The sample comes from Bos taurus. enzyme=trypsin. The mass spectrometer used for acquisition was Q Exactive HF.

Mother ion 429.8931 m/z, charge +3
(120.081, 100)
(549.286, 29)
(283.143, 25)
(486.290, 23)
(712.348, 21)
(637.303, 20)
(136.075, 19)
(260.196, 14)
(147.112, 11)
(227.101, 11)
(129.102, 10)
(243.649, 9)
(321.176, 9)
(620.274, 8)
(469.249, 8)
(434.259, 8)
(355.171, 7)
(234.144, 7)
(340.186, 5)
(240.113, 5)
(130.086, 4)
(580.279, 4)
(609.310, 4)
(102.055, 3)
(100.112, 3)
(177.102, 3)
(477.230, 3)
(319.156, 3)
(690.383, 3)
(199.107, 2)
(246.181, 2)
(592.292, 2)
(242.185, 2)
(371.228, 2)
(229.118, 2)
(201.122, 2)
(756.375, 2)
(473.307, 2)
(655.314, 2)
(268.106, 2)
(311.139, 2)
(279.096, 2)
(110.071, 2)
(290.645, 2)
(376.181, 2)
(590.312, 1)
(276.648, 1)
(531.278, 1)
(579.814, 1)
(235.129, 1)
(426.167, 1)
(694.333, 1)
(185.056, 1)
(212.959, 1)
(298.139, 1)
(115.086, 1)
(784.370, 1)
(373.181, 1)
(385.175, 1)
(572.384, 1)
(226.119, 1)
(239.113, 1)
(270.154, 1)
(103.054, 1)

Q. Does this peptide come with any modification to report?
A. Nope.

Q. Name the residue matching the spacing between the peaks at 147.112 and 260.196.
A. gap=113.084; residue=leucine or isoleucine (L/I); residue mass=113.084

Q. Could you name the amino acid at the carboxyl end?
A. Lysine, symbol K.

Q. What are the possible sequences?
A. ESRPQGFPELK (99%)

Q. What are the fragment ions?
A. a1 102.055, imm F 120.081, y1-H2O 129.102, y1-NH3 130.086, y1 147.112, int PE-CO 199.107, int PQ 226.119, int PE 227.101, y2-H2O 242.185, y4++ 243.649, y2 260.196, b5-H2O++ 290.645, b6-H2O++ 319.156, int PEL 340.186, b3-H2O 355.171, y3-H2O 371.228, b3 373.181, int SRPQ 469.249, y4 486.290, y10++ 579.814, b5-H2O 580.279, b6-H2O 637.303, b6 655.314, y6 690.383, b7-H2O 784.370

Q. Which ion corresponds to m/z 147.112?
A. Peak m/z 147.112 -> y1: the last residue (K), charge 1+.

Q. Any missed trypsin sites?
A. None present.

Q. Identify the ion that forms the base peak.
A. You are looking at imm F at m/z 120.081, which corresponds to the immonium ion of phenylalanine.